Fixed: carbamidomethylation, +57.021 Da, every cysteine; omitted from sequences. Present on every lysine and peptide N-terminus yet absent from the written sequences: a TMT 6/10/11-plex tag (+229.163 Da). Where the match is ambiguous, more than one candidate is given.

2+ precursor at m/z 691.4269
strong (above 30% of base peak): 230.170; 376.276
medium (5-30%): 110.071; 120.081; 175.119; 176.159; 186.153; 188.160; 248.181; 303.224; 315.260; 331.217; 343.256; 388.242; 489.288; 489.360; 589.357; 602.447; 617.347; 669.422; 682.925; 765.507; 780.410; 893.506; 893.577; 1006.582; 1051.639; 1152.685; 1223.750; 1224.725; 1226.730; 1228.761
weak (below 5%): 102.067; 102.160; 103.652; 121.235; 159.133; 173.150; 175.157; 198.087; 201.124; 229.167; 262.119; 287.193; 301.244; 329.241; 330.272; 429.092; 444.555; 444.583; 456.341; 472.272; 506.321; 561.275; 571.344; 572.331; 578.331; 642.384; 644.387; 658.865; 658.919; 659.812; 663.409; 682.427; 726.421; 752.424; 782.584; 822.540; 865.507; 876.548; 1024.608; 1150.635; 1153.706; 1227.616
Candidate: TGTQYLLK
Posterior probability: 99%
Molecular formula: C58[13C]8H110N12[15N]2O17
Calculated mass: 1380.8382 Da
Precursor mass error: +0.7 ppm
Bond coverage: 7 of 7
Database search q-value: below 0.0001
Neutral mass: 1380.839 Da
Order taken from the database: none
Fragment assignments:
376.276 y1
489.360 y2
602.447 y3
765.507 y4
893.577 y5
1051.639 y7
331.217 b1
388.242 b2
489.288 b3
617.347 b4
780.410 b5
893.506 b6
1006.582 b7
876.548 y5-NH3
303.224 a1
682.427 precursor-H2O^2+
682.925 precursor-NH3^2+
230.170 tag ion

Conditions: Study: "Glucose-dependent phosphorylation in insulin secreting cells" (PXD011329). Sample origin: Rattus norvegicus. The digestion used trypsin. Source instrument: LTQ Orbitrap Elite.